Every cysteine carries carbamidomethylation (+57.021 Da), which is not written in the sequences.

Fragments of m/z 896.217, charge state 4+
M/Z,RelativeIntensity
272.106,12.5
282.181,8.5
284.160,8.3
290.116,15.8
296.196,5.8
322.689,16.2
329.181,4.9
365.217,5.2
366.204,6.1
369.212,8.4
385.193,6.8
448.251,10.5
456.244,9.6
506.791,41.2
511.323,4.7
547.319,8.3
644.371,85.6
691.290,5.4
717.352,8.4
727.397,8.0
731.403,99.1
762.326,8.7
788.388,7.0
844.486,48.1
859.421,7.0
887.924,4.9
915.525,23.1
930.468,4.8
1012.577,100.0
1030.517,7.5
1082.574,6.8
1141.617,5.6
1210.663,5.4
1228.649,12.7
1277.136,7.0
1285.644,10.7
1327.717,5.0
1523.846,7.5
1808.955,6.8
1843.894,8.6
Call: AMSLQCAPTEKPLSDTIKSPVVSEPAISPVSSVR (0.90)
Mods: only the fixed ones | Monoisotopic mass: 3580.8481 Da | Share of listed intensity explained: 89% | Backbone bonds with an ion: 15 of 33 | Observed mass: 3580.839 Da | Order not shown by the fragments: A1-S3, L4-C6, P8-I17, K18-S19, P20-V21, S31-R34
Assignments: 272.11 b3-H2O | 282.18 internal PAI | 284.16 internal SPV | 290.12 b3 | 296.20 internal PVV | 322.69 y6++ | 329.18 internal SLQ | 366.20 y7++ | 369.21 internal PAIS | 385.19 b4-H2O | 448.25 y4 | 456.24 internal PTEK | 506.79 y10++ | 547.32 y5 | 644.37 y6 | 691.29 b6 | 731.40 y7 | 762.33 b7 | 844.49 y8 | 915.53 y9 | 1012.58 y10 | 1141.62 y11 | 1228.65 y12 | 1277.14 b24-NH3++ | 1285.64 b24++ | 1327.72 y13 | 1523.85 y15 | 1843.89 b17

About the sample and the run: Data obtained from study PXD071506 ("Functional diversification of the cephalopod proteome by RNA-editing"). Species in the dataset: Homo sapiens and Doryteuthis pealeii. The peptides result from digestion with trypsin. The instrument was Orbitrap Exploris 480, and the fragmentation method was HCD.